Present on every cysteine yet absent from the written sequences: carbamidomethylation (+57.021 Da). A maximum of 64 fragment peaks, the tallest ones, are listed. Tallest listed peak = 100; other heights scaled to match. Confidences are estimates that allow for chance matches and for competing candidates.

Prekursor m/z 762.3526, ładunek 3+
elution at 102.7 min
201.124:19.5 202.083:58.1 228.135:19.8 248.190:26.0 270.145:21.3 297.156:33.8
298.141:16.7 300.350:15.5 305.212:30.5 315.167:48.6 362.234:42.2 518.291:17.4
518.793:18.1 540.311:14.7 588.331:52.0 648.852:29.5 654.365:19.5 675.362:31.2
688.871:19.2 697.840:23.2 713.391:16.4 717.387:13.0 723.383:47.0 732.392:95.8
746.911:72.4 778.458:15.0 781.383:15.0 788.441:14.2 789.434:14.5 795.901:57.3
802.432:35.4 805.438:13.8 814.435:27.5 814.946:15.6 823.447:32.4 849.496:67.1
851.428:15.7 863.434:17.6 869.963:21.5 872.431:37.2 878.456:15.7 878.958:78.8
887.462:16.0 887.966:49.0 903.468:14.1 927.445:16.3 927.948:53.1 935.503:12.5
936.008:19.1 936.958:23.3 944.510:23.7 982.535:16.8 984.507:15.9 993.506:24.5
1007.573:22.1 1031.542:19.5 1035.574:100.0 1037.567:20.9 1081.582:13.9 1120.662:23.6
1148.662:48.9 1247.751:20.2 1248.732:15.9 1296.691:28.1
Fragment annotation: 202.083: b2; 297.156: b3-H2O; 298.141: b3-NH3; 305.212: y3; 315.167: b3; 362.234: y4; 540.311: y10++; 588.331: y6; 654.365: y12++; 675.362: y7; 688.871: y13-H3PO4++; 732.392: y14-H3PO4++; 781.383: y14++; 788.441: y8; 872.431: y16-H3PO4++; 936.958: y17-H3PO4++; 993.506: y18-H3PO4++
Shortlist:
1) NSLES(+79.97)ISS(+79.97)IDR(+6.02)ELSPEGPGK(+4.03): 80%
2) NSLES(+79.97)IS(+79.97)SIDR(+6.02)ELSPEGPGK(+4.03): 15%
Same sequence; the site is what is uncertain.

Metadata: Sample organism: Homo sapiens. Conditions of this sample: strain: Jurkat (CD22BBz CAR clone) co-incubated with NALM6; material: cells; time: 15 min co-incubation; extract: phosphopeptides (TiO2 and Fe-NTA enrichment); fraction: high pH fraction 11. Cleavage enzyme: trypsin. Instrument: Q Exactive HF-X; fragmentation: HCD.